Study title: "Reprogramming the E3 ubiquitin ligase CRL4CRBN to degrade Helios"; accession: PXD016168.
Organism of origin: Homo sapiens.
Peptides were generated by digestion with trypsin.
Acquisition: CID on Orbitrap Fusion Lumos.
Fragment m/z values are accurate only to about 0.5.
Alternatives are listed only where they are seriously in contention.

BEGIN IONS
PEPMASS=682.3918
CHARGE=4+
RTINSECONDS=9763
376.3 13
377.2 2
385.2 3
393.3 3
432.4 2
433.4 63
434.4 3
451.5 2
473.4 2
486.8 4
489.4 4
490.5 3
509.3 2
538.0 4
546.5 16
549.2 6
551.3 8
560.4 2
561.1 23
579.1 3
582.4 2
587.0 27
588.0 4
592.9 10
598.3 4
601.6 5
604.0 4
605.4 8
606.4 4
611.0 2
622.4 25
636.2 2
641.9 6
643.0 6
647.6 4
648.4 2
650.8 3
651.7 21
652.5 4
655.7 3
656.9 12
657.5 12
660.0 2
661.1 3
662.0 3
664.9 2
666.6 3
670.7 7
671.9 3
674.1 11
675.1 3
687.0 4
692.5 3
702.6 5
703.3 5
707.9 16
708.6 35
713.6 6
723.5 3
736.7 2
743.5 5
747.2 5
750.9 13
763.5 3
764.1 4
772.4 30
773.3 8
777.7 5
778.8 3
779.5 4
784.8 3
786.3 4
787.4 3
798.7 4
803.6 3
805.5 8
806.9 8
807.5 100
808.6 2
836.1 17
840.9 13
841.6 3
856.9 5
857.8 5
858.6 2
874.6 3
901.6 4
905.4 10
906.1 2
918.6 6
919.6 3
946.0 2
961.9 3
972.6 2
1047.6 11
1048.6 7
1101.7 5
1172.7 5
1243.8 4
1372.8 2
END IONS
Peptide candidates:
1. [+229.1629]-YPDSILEHQIQVRPFNALK[+229.1629] | 99%
Mass error: +2.2 ppm
Bond coverage: 10 of 18
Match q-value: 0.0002
Protein: DNA replication licensing factor MCM4 (MCM4, P33991)
Protein's organism: Homo sapiens
Assigned peaks: 376.3 (y1), 377.2 (y1 isotope), 393.3 (b1), 489.4 (y2), 560.4 (y3), 561.1 (y12^3), 592.9 (b8^2), 605.4 (b3), 606.4 (b3 isotope), 651.7 (y9^2), 656.9 (b9^2), 707.9 (y10^2), 772.4 (y11^2), 805.5 (b5), 840.9 (y12^2), 905.4 (y13^2 or b13^2), 1047.6 (b7), 1048.6 (b7 isotope)